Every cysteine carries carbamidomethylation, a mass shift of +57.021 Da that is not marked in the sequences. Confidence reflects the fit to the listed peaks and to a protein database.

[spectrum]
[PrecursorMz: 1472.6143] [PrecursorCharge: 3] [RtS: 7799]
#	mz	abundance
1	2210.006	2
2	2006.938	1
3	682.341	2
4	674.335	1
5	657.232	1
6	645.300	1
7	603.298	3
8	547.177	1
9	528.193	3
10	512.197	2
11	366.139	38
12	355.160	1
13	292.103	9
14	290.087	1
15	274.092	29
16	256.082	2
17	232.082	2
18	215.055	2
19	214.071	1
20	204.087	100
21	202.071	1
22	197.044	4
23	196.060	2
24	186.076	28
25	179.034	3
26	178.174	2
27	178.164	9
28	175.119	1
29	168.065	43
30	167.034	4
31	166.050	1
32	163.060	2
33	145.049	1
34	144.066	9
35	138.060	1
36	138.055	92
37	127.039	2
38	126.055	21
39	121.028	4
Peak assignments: no ion series assigned
Best candidate: no reliable match
Measured neutral mass: 4414.821 Da

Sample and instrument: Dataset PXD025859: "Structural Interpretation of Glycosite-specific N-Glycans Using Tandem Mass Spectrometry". Proteins reduced (DTT), alkylated (iodoacetamide), trypsin digested twice, desalted on C18/HLB; intact glycopeptides enriched by Oasis MAX and/or ZIC-HILIC in different orders; some treated with exoglycosidases; LC-MS/MS on Orbitrap Fusion Lumos with stepped collision energy. Sample details: organism: Mus musculus; material: brain; treatment: untreated; extract: C18 desalting, MAX then HILIC glycopeptide enrichment. Protease used: trypsin. Mass spectrometer: Orbitrap Fusion Lumos. Fragmentation method: HCD.